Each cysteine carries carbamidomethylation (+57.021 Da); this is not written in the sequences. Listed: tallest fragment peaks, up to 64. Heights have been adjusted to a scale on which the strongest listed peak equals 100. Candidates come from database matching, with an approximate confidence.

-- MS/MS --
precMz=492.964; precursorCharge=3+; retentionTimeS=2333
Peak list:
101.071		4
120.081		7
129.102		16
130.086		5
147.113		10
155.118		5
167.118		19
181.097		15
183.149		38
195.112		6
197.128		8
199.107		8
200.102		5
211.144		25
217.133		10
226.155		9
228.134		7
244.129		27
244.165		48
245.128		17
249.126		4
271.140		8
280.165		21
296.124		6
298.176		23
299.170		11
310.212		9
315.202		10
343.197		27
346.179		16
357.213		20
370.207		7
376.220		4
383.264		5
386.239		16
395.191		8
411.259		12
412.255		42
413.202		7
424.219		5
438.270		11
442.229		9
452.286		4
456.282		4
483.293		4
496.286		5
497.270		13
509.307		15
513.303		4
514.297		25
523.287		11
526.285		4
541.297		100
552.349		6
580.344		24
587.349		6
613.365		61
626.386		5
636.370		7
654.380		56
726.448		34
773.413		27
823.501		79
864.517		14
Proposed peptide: KDPTVLPLVQAAPK
Confidence in the match: 99%
Formula: C68H117N17O19
Bond coverage: 11 of 13
Taxon: Homo sapiens
Precursor neutral mass: 1475.870 Da
Ions assigned:
  541.297 b5
  823.501 y8
  613.365 y6
  654.380 b6
  244.165 y2
  412.255 y8++
  183.149 int(LP-CO)
  726.448 y7
  244.129 b2
  514.297 y5
  211.144 int(LP)
  580.344 int(PLVQAA)
  298.176 y3-NH3
  129.102 y1-H2O
  386.239 y4
  181.097 int(PT-H2O)
  509.307 int(PLVQA)
  864.517 b8
  497.270 y5-NH3
  411.259 int(PTVL)
  438.270 int(PLVQ)
  523.287 b5-H2O
  299.170 int(VQA)
  315.202 y3
  147.113 y1
  442.229 b4
  226.155 y2-H2O
  310.212 int(VLP)
  199.107 int(PT)
  271.140 int(QAA)
  228.134 int(VQ)
  370.207 int(VQAA)
  636.370 b6-H2O
  413.202 int(DPTV)
  130.086 y1-NH3
  200.102 int(QA)
  424.219 b4-H2O
  626.386 a6
  376.220 b7++
  101.071 imm. Q
  513.303 a5

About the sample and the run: Derived from Homo sapiens. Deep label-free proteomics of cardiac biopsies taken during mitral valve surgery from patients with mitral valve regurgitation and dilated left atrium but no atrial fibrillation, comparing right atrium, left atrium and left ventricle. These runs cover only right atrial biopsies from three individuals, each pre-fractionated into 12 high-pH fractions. Sample conditions: material: right atrium biopsy; clinical group: mitral valve regurgitation; fraction: 11. Protease: trypsin. The peptide ions were fragmented by HCD; the mass spectrometer was Q Exactive.